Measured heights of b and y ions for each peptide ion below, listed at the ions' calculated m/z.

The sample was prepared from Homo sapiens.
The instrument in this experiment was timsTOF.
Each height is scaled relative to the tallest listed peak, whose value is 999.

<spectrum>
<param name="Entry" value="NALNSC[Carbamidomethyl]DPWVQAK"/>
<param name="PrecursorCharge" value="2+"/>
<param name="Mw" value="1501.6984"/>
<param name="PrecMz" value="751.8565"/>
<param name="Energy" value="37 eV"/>
<mass>218.150 299.171 346.208 413.214 445.277 500.246 631.356 728.409 775.304 843.436 1003.467 1058.436 1090.499 1157.504 1204.542 1285.563 1317.626 1388.663</mass>
<relInt>383 303 845 388 383 170 202 388 446 388 802 282 340 276 999 330 409 197</relInt>
<ion>"y(2)" "b(3)" "y(3)" "b(4)" "y(4)" "b(5)" "y(5)" "y(6)" "b(7)" "y(7)" "y(8)" "b(9)" "y(9)" "b(10)" "y(10)" "b(11)" "y(11)" "y(12)"</ion>
</spectrum>

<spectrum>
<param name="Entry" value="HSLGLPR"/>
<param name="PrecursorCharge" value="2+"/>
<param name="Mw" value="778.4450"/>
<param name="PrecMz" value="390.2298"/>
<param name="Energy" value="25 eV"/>
<mass>225.098 338.182 385.256 395.204 442.277 555.361 605.341</mass>
<relInt>462 781 298 999 319 234 478</relInt>
<ion>"b(2)" "b(3)" "y(3)" "b(4)" "y(4)" "y(5)" "b(6)"</ion>
</spectrum>

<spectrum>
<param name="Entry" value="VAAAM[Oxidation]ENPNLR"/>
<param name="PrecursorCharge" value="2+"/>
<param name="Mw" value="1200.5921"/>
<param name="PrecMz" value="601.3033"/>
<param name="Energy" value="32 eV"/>
<mass>460.222 499.299 589.265 613.342 703.308 742.384 889.420 914.404 960.457 1031.494 1102.531</mass>
<relInt>548 999 280 668 365 211 657 542 657 160 200</relInt>
<ion>"b(5)" "y(4)" "b(6)" "y(5)" "b(7)" "y(6)" "y(7)" "b(9)" "y(8)" "y(9)" "y(10)"</ion>
</spectrum>